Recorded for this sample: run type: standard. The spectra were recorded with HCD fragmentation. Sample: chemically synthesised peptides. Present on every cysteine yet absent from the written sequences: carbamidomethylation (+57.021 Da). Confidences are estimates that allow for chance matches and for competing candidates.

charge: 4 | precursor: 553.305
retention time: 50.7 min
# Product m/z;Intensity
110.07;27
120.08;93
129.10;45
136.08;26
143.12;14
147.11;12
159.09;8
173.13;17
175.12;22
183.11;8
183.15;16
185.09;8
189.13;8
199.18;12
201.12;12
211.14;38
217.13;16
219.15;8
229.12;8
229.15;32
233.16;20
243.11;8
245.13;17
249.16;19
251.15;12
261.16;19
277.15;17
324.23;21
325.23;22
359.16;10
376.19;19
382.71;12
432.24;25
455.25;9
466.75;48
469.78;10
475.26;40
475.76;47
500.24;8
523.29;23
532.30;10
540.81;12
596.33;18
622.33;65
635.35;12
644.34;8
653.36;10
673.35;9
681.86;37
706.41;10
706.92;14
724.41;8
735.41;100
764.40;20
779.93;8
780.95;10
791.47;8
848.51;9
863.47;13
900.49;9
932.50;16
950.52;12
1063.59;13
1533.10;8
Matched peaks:
* 175.12 = y1
* 376.19 = y3
* 475.26 = y4
* 622.33 = y5
* 735.41 = y6
* 764.40 = b6
* 382.71 = b6²⁺
* 863.47 = b7
* 432.24 = b7²⁺
* 475.76 = b8²⁺
* 1063.59 = b9
* 532.30 = b9²⁺
* 596.33 = b10²⁺
* 681.86 = b12²⁺
* 245.13 = y2-NH3
* 359.16 = y3-NH3
* 932.50 = b8-H2O
* 466.75 = b8-H2O²⁺
* 523.29 = b9-H2O²⁺
* 644.34 = b11-H2O²⁺
* 673.35 = b12-NH3²⁺
* 173.13 = internal SL-CO
* 183.11 = internal SL-H2O
* 201.12 = internal SL
* 229.12 = internal DL
* 233.16 = internal LF-CO
* 261.16 = internal LF
* 110.07 = imm. H
* 120.08 = imm. F
Proposed sequence: HRDLLEVSLQNGILFVNSR 0.99
Formula: C97H160N30O29 | Monoisotopic mass: 2209.1967 Da | Matched intensity: 61%